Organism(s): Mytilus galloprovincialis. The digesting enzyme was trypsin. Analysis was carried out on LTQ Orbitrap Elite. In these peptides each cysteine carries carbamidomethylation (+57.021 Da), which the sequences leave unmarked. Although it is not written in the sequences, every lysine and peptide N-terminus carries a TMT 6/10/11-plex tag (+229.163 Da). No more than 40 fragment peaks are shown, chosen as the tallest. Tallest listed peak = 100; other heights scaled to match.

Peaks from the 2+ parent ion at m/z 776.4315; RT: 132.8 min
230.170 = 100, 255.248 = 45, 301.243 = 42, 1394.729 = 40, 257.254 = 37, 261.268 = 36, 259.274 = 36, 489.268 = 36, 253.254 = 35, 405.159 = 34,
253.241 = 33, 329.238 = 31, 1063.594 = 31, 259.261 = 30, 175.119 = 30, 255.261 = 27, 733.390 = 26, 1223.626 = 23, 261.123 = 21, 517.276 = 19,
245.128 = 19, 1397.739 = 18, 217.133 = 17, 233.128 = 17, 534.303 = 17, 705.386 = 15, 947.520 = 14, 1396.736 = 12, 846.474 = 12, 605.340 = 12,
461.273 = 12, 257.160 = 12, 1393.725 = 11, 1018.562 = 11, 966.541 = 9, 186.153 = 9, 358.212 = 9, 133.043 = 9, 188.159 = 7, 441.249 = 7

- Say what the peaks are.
  y1 +R = 175.12; y4 +PYV = 534.30; y5 +A = 605.34; y8 +FIT = 966.54; y9 +P = 1063.59; y10 +C = 1223.63; b1 +V = 329.24; b2 +C = 489.27; b4 +PF = 733.39; b5 +I = 846.47; b6 +T = 947.52; b7 +A = 1018.56; y2-17 = 257.16; y4-17 = 517.28; a1 = 301.24; a2 = 461.27; internal PFI = 358.21; internal CPF = 405.16; imm. C(cam) = 133.04; whole tag = 230.17

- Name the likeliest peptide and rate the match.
  1. VCPFITAPYVR	99%